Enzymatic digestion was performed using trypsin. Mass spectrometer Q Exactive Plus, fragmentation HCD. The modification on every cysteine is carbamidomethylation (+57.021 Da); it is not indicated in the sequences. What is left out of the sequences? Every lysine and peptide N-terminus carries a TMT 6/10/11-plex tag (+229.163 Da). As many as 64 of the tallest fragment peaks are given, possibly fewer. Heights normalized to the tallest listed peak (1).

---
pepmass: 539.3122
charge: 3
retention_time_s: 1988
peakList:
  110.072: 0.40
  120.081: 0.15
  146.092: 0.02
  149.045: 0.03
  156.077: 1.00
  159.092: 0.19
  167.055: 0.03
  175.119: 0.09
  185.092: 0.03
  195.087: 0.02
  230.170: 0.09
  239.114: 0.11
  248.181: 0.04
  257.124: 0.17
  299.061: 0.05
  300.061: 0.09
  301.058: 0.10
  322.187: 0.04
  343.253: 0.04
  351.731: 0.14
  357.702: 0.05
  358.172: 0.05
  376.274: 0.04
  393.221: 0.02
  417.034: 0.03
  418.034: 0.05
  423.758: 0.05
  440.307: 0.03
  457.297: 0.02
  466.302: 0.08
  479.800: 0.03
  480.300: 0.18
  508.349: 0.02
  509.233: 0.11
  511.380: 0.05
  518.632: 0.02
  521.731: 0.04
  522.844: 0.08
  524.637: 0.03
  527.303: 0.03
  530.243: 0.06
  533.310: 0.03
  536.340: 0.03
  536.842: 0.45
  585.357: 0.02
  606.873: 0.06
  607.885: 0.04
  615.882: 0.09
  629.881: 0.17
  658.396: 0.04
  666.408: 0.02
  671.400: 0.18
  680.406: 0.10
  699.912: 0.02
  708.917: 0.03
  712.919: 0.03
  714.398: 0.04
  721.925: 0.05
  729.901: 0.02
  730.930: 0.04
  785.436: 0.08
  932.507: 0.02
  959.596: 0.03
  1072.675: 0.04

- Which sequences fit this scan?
  KDGSLLWTTH (0.99)

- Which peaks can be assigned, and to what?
  - y1, 156.077
- b6^2, 536.842
- immonium H, 110.072
- immonium W, 159.092
- b5^2, 480.300
- b8-H2O^2, 671.400
- b7^2, 629.881
- y2, 257.124
- b2^2, 351.731
- y2-H2O, 239.114
- b8^2, 680.406
- intact tag, 230.170
- b4^2, 423.758
- y3, 358.172
- b9-H2O^2, 721.925
- b6, 1072.675
- b9^2, 730.930
- parent-H2O^3, 533.310
- b5, 959.596